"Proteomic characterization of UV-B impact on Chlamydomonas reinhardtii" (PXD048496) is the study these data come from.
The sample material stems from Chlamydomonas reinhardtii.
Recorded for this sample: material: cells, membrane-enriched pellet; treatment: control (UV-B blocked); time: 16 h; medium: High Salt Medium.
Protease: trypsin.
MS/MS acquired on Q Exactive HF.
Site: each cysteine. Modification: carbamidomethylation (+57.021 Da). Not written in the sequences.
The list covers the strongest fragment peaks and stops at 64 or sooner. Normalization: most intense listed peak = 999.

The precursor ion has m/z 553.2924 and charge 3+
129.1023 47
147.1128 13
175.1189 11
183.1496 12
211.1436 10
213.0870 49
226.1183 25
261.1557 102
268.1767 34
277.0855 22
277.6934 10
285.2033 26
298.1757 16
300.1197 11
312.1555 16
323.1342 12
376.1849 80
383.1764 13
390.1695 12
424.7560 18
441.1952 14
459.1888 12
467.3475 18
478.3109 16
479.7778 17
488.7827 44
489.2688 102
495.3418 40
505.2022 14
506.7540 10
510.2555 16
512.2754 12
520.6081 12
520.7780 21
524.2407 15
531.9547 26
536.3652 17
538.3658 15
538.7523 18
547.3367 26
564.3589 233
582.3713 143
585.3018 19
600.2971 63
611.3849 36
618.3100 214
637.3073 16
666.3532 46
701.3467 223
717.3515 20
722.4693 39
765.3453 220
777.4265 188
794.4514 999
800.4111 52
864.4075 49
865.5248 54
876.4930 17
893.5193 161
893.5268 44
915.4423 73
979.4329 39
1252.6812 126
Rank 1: KRPLSPDVM[+15.9949]EIDNK
Confidence: 99%
PTMs: oxidation on M9
Elemental formula: C70H120N20O24S
Calculated mass: 1656.8505 Da
Precursor error: +2.9 ppm
Intensity explained: 86%
Cleavages seen: 11 of 13
Protein match: Uncharacterized protein (CHLRE_01g020350v5, A8HPU2)
Protein's organism: Chlamydomonas reinhardtii
Identified fragments:
129.1023 47 y1-H2O
147.1128 13 y1
175.1189 11 ?
183.1496 12 int. PL-CO
211.1436 10 int. PL
213.0870 49 int. PD
226.1183 25 ?
261.1557 102 y2
268.1767 34 b2-NH3
277.0855 22 int. M[+15.9949]E
277.6934 10 ?
285.2033 26 b2
298.1757 16 int. PLS
300.1197 11 int. SPD
312.1555 16 int. PDV
323.1342 12 ?
376.1849 80 y3
383.1764 13 y6++
390.1695 12 int. M[+15.9949]EI
424.7560 18 ?
441.1952 14 ?
459.1888 12 int. PDVM[+15.9949]
467.3475 18 a4
478.3109 16 b4-NH3
479.7778 17 ?
488.7827 44 ?
489.2688 102 y4
495.3418 40 b4
505.2022 14 ?
506.7540 10 y9-CH4SO++
510.2555 16 int. PLSPD
512.2754 12 ?
520.6081 12 ?
520.7780 21 b9++
524.2407 15 ?
531.9547 26 parent-CH4SO+++
536.3652 17 ?
538.3658 15 ?
538.7523 18 y9++
547.3367 26 ?
564.3589 233 b5-H2O
582.3713 143 b5
585.3018 19 b10++
600.2971 63 y5-H2O
611.3849 36 ?
618.3100 214 y5
637.3073 16 ?
666.3532 46 ?
701.3467 223 y6-CH4SO
717.3515 20 ?
722.4693 39 ?
765.3453 220 y6
777.4265 188 b7-NH3
794.4514 999 b7
800.4111 52 y7-CH4SO
864.4075 49 y7
865.5248 54 a8
876.4930 17 b8-NH3
893.5193 161 b8
893.5268 44 ?
915.4423 73 y8-CH4SO
979.4329 39 y8
1252.6812 126 ?